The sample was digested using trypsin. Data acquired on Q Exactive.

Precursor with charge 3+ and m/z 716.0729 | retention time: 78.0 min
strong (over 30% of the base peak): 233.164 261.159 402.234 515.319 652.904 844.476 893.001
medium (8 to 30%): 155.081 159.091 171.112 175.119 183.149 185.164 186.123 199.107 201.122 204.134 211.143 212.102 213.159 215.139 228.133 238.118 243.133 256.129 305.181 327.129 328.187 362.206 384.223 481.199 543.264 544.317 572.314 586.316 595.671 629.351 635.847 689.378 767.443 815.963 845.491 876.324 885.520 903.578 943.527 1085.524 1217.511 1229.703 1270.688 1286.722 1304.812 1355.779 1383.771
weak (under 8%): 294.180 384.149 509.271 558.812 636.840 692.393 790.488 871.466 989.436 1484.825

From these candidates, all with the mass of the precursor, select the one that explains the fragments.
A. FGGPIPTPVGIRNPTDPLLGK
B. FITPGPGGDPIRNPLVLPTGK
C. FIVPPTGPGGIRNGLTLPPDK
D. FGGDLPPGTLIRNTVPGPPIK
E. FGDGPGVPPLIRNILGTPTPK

B = FITPGPGGDPIRNPLVLPTGK. Matches (b and y ions) = 1 for A, 13 for B, 2 for C, 3 for D and 1 for E.

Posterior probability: 0.99
Fragment matches: 233.164 -> a2; 402.234 -> y4; 261.159 -> b2; 893.001 -> y18²⁺; 652.904 -> y12²⁺; 844.476 -> y17²⁺; 515.319 -> y5; 595.671 -> y18³⁺; 204.134 -> y2; 185.164 -> LV-CO internal; 815.963 -> y16²⁺; 215.139 -> IT internal; 171.112 -> TP-CO internal; 362.206 -> b3; 384.223 -> y4-H2O; 155.081 -> PG internal; 327.129 -> PGGD internal; 943.527 -> y19²⁺; 199.107 -> TP internal; 767.443 -> y15²⁺; 1304.812 -> y12; 305.181 -> y3; 629.351 -> y19³⁺; 212.102 -> NP internal; 213.159 -> LV internal; 186.123 -> y2-H2O; 238.118 -> TPG-H2O internal; 211.143 -> PI internal; 256.129 -> TPG internal; 183.149 -> PI-CO internal